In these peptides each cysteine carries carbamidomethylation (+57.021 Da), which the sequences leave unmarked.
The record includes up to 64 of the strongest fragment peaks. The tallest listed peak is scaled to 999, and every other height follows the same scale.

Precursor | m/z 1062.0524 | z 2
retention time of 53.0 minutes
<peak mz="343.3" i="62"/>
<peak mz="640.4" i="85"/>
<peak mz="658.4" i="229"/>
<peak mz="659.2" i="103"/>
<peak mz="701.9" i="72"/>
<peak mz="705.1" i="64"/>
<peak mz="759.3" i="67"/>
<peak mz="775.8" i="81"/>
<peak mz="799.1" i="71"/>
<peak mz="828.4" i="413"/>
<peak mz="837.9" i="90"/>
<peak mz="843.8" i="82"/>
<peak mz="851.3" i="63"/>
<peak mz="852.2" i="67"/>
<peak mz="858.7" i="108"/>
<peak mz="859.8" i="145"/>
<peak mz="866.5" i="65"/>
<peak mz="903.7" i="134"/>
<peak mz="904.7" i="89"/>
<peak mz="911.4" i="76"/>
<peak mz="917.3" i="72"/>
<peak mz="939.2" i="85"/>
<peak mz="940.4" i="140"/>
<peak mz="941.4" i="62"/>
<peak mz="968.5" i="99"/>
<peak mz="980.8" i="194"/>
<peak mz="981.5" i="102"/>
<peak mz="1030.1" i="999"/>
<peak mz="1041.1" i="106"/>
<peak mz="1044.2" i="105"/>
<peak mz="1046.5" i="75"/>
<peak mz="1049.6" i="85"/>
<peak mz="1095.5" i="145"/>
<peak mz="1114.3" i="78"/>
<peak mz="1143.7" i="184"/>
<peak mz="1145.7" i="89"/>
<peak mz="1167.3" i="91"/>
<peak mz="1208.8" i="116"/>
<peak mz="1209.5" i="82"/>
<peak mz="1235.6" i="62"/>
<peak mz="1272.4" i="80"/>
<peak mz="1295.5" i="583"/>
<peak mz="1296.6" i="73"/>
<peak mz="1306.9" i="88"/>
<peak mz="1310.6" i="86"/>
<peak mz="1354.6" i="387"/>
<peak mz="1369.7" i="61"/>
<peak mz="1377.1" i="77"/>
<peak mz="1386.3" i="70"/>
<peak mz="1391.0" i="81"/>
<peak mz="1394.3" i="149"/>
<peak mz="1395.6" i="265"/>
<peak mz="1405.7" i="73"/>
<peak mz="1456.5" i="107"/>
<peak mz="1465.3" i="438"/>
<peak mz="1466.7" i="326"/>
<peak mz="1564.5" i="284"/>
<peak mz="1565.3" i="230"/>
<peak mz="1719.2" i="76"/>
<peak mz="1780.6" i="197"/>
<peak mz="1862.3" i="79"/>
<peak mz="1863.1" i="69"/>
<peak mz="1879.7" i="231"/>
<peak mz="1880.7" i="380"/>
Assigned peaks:
  343.3 y3
  640.4 b6-H2O
  658.4 b6
  828.4 b8
  837.9 y15-H2O++
  851.3 y7
  940.4 b17++
  1095.5 y9
  1143.7 b11
  1208.8 y10
  1272.4 b12
  1295.5 y11
  1296.6 y11 13C
  1564.5 y14
  1780.6 b16
  1879.7 b17
Possible peptides:
* DLSDKVAVSLDEIM[Oxidation]TFVPK: 0.99
Modifications: oxidation on M14
Calculated monoisotopic mass: 2122.0868 Da
Precursor error: +1.6 ppm
Intensity explained: 31%
Bond coverage: 9 of 18
Protein match: Proline--tRNA ligase (proS, A0A2T5I971)
Neutral mass: 2122.090 Da

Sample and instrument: Derived from Trichococcus patagoniensis. Sample details: strain: DSM 18806T; material: cells; treatment: growth at 30 °C; extract: French press lysate, in-gel tryptic digest; fraction: gel slice b. Peptides were produced with trypsin as the protease. Fragmentation by CID; spectra measured on LTQ Orbitrap. Low-resolution MS/MS; allow 0.5 m/z on fragment masses.